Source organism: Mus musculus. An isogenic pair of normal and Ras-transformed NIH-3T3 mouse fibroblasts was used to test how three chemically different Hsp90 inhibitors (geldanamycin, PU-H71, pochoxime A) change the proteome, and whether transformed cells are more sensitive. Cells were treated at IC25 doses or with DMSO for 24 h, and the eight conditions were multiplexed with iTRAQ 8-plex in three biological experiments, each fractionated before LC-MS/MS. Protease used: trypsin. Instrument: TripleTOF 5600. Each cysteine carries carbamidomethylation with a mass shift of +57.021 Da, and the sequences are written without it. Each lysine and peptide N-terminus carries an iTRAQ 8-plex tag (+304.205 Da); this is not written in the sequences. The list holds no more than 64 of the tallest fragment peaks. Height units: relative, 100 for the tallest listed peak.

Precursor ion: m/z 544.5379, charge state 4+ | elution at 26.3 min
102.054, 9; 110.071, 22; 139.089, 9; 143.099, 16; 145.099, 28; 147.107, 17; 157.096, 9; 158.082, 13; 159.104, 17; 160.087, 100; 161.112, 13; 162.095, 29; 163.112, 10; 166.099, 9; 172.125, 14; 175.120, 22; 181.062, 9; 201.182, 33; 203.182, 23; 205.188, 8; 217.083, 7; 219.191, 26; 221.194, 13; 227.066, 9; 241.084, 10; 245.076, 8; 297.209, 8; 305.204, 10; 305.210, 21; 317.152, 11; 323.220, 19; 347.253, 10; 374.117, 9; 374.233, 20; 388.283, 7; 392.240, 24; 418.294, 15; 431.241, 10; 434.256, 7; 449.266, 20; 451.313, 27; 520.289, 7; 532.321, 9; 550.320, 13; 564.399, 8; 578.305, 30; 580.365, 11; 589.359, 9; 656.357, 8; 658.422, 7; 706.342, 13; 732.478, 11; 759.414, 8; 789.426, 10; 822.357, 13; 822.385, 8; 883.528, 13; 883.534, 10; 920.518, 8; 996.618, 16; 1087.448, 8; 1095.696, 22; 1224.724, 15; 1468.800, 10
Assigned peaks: 175.120 [y1], 883.528 [y4], 996.618 [y5], 1095.696 [y6], 1224.724 [y7], 1468.800 [y9], 392.240 [b1], 449.266 [b2], 578.305 [b3], 822.385 [b5], 550.320 [a3], 102.054 [immonium E]
Best hit: SGEEDEEVLFKER
Confidence: 99%
Also possible: -
Modified residues: only the fixed ones
Calculated monoisotopic mass: 2174.1317 Da
Mass error: -4.2 ppm
Matched intensity: 21%
Bond coverage: 10 of 12
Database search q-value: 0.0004
Protein: E3 SUMO-protein ligase RanBP2 (Ranbp2, Q9ERU9)
Protein positions: 2754-2766
Organism: Mus musculus